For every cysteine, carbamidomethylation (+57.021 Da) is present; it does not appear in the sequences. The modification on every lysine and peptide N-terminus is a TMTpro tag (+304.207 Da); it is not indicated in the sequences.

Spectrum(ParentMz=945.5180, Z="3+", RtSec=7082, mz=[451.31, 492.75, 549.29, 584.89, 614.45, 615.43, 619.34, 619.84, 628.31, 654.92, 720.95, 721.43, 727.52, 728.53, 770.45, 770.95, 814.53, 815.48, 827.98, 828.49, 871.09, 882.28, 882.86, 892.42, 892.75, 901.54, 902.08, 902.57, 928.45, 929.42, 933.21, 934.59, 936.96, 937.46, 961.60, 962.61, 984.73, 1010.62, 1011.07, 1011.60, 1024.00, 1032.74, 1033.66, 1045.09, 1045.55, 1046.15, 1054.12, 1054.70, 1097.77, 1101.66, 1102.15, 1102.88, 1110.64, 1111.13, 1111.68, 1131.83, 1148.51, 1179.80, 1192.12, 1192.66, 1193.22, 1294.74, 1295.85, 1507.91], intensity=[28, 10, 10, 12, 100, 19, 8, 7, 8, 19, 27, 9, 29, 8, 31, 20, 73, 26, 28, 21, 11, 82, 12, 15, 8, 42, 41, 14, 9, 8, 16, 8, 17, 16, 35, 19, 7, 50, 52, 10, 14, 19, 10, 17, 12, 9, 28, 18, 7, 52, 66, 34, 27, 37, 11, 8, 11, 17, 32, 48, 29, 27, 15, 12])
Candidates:
#1 GTHVDLGLASANVDFAFSLYK at M+1 0.90
Chemical formula: C118[13C]14H203N27[15N]4O37 | Intensity explained: 57% | Bonds covered: 14 of 20 | Observed mass: 2833.532 Da (M+1 peak) | Order not shown by the fragments: G1-G7
Explained peaks:
451.31  y1
492.75  b7++
549.29  b8++
584.89  b9++
614.45  y2
615.43  y2 isotope
619.34  b10-H2O++
628.31  b10++
654.92  b11-H2O++
720.95  b12++
727.52  y3
728.53  y3 isotope
770.45  b13++
814.53  y4
815.48  y4 isotope
827.98  b14++
892.75  b15-H2O++
901.54  b15++
936.96  b16++
961.60  y5
962.61  y5 isotope
984.73  b7
1010.62  y16++ or b17++
1032.74  y6
1033.66  y6 isotope
1045.09  b18-H2O++
1054.12  b18++
1097.77  b8
1101.66  b19-H2O++
1110.64  b19++
1179.80  y7
1192.12  b20++
1294.74  y8
1295.85  y8 isotope
1507.91  y10

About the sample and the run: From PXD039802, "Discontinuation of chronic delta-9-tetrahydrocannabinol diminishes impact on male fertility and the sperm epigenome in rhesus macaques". Species sampled: Macaca mulatta. Sample conditions: run type: fraction series; material: seminal fluid; mixed conditions: pre-THC, moderate THC, heavy THC and post-discontinuation samples plus pooled reference. Digestion enzyme: trypsin. The experiment used Orbitrap Fusion as its mass spectrometer. Low-resolution MS/MS; allow 0.5 m/z on fragment masses.